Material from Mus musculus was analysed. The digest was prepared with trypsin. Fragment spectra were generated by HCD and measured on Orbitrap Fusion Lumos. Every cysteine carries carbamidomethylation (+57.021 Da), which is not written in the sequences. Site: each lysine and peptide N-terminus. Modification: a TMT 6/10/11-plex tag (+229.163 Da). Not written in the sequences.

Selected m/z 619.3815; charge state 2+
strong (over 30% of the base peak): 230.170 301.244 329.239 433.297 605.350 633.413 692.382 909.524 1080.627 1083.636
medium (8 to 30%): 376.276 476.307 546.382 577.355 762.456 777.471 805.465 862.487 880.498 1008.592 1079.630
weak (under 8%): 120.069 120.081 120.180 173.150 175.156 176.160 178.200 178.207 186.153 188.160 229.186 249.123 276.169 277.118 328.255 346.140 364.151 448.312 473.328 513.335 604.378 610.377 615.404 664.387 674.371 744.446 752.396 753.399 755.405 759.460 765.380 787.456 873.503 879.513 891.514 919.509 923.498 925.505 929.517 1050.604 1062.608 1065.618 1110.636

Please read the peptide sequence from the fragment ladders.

Taking the precursor at m/z 619.3815 with its charge of 2+, we get a neutral mass of 1236.748 Da.

The y ions, taken from the C-terminus, build up from water plus a proton (19.018):
y1 376.276: +357.258 = K(+229.16)
y2 433.297: +57.021 = G
y3 546.382: +113.085 = L/I
y4 633.413: +87.031 = S
y5 762.456: +129.043 = E
y6 909.524: +147.068 = F
Final y -> MH+: 328.23 = V with the terminal +229.16

b ions read from the N-terminal end; the starting point is a proton (1.007):
b1 329.239: +328.232 = V with the terminal +229.16
b2 476.307: +147.068 = F
b3 605.350: +129.043 = E
b4 692.382: +87.032 = S
b5 805.465: +113.083 = L/I
b6 862.487: +57.022 = G
The last b ion falls 357.26 short of MH+ minus water, which corresponds to K(+229.16)

The assignment is VFESIGK, and calculation gives its mass as 1236.748 Da. These steps cannot tell L from I.

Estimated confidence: 99%
Ion assignments: y1+ +K 376.28, y2+ +G 433.30, y3+ +I 546.38, y4+ +S 633.41, y5+ +E 762.46, y6+ +F 909.52, b1+ +V 329.24, b2+ +F 476.31, b3+ +E 605.35, b4+ +S 692.38, b5+ +I 805.47, b6+ +G 862.49, y4-H2O+ 615.40, y5-H2O+ 744.45, y6-H2O+ 891.51, b4-H2O+ 674.37, b5-H2O+ 787.46, a1+ 301.24, a2+ 448.31, a3+ 577.36, a4+ 664.39, a5+ 777.47, precursor-H2O++ 610.38, int FE-CO 249.12, int FE 277.12, int FES-H2O 346.14, int FES 364.15, F immonium 120.08, whole tag 230.17